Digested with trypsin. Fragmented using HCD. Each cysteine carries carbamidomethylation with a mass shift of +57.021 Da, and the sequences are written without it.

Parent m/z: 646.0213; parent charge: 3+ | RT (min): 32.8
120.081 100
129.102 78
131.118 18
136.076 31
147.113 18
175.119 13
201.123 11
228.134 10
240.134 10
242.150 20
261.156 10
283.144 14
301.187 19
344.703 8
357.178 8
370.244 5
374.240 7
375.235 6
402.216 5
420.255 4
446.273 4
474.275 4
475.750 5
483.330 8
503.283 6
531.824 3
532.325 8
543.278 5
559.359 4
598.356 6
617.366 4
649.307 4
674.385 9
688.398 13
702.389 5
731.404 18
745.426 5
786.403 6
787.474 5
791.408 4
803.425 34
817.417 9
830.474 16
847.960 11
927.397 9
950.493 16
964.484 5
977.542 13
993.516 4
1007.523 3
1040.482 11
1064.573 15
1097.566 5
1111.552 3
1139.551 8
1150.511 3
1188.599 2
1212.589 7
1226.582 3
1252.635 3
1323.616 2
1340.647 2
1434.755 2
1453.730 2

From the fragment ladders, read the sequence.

Neutral mass 1935.042 Da (precursor m/z 646.0213, 3+).

y ladder, starting at 19.018 for water plus a proton, read from the C-terminus:
y1 147.113: +128.095 = K
y2 261.156: +114.043 = N
y3 374.240: +113.084 = L/I
y4 503.283: +129.043 = E
y6 688.398: +185.115 = a gap that fits G + K (order open)
y7 803.425: +115.027 = a gap consistent with D
y8 950.493: +147.068 = F
y9 1097.566: +147.073 = F
y10 1212.589: +115.023 = D
y11 1340.647: +128.058 = Q
y12 1453.730: +113.083 = L/I
Gap from the last y ion to MH+: 482.32 = a gap that this step does not resolve

Reading the b ions from the N-terminus, with a proton (1.007) as the start:
b2 242.150: +241.143 = a gap that fits L/I + Q (order open)
b3 370.244: +128.094 = K
b4 483.330: +113.086 = L/I

What the steps support is [241.143]KLLQDFF[115.027][185.115]ELNK; they leave the rest open. L = Leu or Ile.

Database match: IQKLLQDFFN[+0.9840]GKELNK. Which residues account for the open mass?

- IQ: calculated 241.143, observed 241.143
- N[+0.9840]: calculated 115.027, observed 115.027
- GK: calculated 185.116, observed 185.115
Total: 1935.047 Da calculated, 1935.042 Da from the precursor.

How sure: 99%
Explained peaks:
147.11  y1
261.16  y2
374.24  y3
503.28  y4
688.40  y6
344.70  y6²⁺
803.43  y7
402.22  y7²⁺
950.49  y8
475.75  y8²⁺
1097.57  y9
1212.59  y10
1340.65  y11
1453.73  y12
847.96  y14²⁺
242.15  b2
370.24  b3
483.33  b4
420.26  b7²⁺
129.10  y1-H2O
786.40  y7-NH3
1323.62  y11-NH3
228.13  internal LN
357.18  internal LQD
120.08  imm(F)